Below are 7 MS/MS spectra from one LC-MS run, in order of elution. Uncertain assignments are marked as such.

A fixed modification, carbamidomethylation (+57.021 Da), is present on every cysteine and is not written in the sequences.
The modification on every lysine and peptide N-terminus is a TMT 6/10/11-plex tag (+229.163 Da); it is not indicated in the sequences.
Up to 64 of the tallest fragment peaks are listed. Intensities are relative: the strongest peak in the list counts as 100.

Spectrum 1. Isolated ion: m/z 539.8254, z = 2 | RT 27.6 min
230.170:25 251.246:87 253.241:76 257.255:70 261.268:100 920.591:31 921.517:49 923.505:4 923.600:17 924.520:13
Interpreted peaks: no ion series assigned
Proposed peptide: unknown

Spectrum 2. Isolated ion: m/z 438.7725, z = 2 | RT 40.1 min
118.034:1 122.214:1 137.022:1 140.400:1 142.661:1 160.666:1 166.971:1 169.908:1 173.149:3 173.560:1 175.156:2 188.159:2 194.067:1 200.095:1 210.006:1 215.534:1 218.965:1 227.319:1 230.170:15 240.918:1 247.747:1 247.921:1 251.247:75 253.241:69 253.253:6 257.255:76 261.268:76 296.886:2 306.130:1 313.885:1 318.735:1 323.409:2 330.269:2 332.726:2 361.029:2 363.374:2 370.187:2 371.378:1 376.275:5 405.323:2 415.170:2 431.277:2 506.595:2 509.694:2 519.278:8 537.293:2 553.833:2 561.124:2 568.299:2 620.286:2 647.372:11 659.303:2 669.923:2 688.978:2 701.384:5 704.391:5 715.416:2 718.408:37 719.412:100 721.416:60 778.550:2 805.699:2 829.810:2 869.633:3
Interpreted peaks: no ion series assigned
Proposed peptide: no confident match

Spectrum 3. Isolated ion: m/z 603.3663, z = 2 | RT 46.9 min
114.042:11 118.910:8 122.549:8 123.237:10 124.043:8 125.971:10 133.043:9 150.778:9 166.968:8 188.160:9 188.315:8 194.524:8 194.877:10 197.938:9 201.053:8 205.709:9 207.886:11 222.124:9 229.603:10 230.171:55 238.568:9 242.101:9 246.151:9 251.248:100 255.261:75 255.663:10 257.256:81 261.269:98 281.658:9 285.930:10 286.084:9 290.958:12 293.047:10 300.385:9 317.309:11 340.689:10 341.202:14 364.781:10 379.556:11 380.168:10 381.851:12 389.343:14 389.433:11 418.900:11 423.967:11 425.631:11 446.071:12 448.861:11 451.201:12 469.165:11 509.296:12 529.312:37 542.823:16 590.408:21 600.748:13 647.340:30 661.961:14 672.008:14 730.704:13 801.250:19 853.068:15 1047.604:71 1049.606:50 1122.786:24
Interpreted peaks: no ion series assigned
Proposed peptide: no confident match

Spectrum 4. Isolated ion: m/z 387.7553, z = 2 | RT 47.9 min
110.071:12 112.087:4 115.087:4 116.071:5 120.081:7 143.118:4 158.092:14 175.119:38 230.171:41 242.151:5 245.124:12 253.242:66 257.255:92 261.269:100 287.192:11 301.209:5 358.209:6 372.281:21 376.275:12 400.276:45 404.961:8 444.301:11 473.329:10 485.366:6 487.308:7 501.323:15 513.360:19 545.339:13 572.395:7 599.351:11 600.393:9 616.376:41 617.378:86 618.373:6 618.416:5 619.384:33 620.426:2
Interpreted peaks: no ion series assigned
Proposed peptide: no reliable match

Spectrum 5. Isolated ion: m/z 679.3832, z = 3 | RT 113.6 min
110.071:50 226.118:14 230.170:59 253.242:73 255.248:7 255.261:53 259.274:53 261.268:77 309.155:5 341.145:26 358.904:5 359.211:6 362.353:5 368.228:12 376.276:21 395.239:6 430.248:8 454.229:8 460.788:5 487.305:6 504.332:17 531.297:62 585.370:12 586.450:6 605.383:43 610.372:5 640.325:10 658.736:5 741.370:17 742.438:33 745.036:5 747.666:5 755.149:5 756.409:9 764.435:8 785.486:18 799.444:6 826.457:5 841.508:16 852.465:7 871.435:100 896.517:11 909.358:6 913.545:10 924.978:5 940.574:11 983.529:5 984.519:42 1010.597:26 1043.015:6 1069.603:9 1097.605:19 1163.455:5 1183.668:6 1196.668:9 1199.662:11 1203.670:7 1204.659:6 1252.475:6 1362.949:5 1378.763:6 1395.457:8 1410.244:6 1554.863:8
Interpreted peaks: no ion series assigned
Proposed peptide: no reliable match

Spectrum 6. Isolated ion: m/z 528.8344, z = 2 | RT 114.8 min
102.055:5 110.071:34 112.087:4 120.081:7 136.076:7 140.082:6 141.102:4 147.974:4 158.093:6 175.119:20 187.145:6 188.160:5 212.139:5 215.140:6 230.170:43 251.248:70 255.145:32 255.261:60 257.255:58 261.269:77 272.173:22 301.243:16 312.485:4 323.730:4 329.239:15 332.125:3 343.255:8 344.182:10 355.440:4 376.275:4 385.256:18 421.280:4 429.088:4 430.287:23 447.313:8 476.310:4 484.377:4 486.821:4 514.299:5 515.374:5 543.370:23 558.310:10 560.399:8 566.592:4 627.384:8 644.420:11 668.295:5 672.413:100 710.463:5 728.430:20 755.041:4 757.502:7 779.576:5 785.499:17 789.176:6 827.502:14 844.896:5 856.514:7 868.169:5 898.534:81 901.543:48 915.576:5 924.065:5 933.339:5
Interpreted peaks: 175.119 [y1] | 272.173 [y2] | 385.256 [y3] | 514.299 [y4] | 627.384 [y5] | 728.430 [y6] | 329.239 [b1] | 430.287 [b2] | 543.370 [b3] | 672.413 [b4] | 785.499 [b5] | 158.093 [y1-NH3] | 255.145 [y2-NH3] | 301.243 [a1] | 515.374 [a3] | 644.420 [a4] | 757.502 [a5] | 344.182 [internal TIE] | 102.055 [E immonium] | 112.087 [R-NH3 immonium] | 230.170 [whole tag]
Proposed peptide: VTIEIPR (90%)
Mass error: +0.1 ppm; Protein's organism: Mytilus galloprovincialis

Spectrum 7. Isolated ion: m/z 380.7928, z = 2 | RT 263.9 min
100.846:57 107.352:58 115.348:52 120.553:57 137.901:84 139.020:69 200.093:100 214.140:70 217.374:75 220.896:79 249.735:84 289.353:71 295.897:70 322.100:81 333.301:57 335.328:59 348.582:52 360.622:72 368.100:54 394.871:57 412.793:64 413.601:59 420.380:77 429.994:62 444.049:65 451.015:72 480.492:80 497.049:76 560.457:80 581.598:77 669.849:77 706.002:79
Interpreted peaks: no ion series assigned
Proposed peptide: none found

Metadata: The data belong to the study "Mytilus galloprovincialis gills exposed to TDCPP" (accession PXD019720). The sample under study is from Mytilus galloprovincialis. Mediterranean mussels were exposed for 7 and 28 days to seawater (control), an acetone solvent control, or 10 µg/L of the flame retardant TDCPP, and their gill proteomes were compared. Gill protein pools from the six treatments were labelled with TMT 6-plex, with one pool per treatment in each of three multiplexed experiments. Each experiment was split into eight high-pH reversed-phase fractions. Gill proteins extracted in urea/thiourea/CHAPS, pooled (4 gills), acetone-precipitated, reduced, alkylated, trypsin-digested, TMT6plex-labelled, high-pH reversed-phase fractionated (8 fractions); nanoLC-MS/MS on an LTQ Orbitrap Elite. Experimental condition: run type: fraction series; material: gills; mixed conditions: control, solvent control (acetone) and TDCPP 10 µg/L at 7 and 28 days; extract: high pH reversed-phase peptide fraction; fraction: fraction 5. For digestion, trypsin was used. Mass spectrometer: LTQ Orbitrap Elite.